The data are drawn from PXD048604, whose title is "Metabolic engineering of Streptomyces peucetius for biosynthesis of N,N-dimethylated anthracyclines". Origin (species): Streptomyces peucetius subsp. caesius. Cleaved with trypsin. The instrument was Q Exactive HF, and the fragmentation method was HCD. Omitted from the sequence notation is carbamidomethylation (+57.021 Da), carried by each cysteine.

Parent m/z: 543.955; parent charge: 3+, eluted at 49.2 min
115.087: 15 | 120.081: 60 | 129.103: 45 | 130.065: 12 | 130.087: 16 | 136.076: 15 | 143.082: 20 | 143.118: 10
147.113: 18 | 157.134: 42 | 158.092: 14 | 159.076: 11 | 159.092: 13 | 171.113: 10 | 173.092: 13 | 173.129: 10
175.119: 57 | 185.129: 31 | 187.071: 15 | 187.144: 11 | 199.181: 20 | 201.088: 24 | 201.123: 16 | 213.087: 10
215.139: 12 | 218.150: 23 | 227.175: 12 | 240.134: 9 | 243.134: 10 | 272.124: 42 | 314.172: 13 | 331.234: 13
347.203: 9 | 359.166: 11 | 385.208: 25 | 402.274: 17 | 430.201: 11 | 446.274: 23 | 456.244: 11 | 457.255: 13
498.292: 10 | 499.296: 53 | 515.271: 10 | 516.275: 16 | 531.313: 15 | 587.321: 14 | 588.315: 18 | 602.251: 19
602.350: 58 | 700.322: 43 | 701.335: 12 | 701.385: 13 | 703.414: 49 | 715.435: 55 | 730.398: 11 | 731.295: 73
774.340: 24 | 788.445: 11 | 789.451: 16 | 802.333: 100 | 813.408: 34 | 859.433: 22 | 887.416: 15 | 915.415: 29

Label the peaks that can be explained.
y1 147.11
y2 218.15
y3 331.23
y4 402.27
y5 531.31
y6 602.35
y7 715.44
b3 359.17
b4 430.20
b6 602.25
b7 731.30
b8 802.33
b9 915.42
y1-H2O 129.10
y1-NH3 130.09
y2-NH3 201.12
a8 774.34
a9 887.42
AEA internal 272.12
EAI internal 314.17
LAEA internal 385.21

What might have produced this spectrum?
RSDADGEAILAEALAK (0.99)

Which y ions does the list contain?
y1, y2, y3, y4, y5, y6 and y7.

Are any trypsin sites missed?
Missed cleavage count: 1; located after R1.